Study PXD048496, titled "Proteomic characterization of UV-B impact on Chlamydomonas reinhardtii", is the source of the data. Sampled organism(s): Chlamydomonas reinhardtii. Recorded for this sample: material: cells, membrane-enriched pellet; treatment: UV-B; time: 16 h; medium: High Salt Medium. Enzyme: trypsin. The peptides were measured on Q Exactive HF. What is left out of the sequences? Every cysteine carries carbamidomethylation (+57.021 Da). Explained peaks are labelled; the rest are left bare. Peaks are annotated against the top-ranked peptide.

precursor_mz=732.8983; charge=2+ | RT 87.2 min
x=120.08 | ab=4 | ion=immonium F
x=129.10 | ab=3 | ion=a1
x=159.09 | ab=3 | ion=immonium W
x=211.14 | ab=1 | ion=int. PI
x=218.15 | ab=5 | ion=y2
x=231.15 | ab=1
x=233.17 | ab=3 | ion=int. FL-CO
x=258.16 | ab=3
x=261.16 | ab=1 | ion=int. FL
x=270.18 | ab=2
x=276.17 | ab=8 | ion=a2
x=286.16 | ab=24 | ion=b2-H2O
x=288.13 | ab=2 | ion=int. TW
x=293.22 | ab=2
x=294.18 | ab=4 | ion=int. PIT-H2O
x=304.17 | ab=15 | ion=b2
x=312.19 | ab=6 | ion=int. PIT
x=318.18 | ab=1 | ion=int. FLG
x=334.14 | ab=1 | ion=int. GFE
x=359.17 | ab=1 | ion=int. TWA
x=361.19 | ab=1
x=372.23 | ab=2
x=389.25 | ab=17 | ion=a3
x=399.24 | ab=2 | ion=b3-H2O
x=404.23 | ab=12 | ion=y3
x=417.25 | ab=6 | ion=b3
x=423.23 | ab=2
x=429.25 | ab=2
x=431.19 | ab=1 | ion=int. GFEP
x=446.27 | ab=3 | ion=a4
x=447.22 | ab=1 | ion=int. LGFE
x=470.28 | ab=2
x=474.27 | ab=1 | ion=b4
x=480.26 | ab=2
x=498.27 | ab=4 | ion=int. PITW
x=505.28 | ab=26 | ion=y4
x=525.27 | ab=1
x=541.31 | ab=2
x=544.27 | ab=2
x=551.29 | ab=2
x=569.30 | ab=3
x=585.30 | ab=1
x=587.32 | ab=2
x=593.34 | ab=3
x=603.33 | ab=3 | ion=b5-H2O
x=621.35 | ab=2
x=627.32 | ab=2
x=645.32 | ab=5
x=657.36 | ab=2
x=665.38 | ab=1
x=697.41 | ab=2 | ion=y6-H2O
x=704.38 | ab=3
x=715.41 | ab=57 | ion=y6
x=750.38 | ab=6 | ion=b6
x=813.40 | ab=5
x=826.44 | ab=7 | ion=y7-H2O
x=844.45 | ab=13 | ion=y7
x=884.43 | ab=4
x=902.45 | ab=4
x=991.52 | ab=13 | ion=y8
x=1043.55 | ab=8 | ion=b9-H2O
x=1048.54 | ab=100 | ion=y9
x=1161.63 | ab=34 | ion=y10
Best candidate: [Formyl]-KFLGFEPITWAK
P(correct): 0.60
Alternatives: K[Formyl]FLGFEPITWAK 0.25
Positional isomers that this scan does not fully resolve.
From protein: ADP,ATP carrier protein (CHLRE_08g358526v5, A8JID6) | Position in protein: 79-90 | Organism: Chlamydomonas reinhardtii